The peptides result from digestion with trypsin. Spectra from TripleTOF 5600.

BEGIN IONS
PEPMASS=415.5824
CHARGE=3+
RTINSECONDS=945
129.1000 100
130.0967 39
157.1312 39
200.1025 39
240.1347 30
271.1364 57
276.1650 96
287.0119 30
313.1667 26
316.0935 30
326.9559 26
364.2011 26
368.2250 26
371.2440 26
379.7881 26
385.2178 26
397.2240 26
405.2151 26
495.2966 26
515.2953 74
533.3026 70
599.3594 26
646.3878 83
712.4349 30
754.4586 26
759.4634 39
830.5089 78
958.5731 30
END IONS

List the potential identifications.
SKAQALLKETR
Conf.: 98%

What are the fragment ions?
y2+ at 276.1650 | y5+ at 646.3878 | y7+ at 830.5089 | y4-H2O+ at 515.2953 | y4+ at 533.3026 | internal AQ at 200.1025 | y6+ at 759.4634 | b7+ at 712.4349 | y8+ at 958.5731 | b4-H2O+ at 397.2240 | y3+ at 405.2151 | b6+ at 599.3594

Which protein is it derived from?
Uncharacterized protein YgaM (ygaM, P0ADQ9, Escherichia coli), residues 48 to 58.

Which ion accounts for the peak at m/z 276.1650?
At m/z 276.1650 the ion is y2+, which denotes the last 2 residues (TR), charge 1+.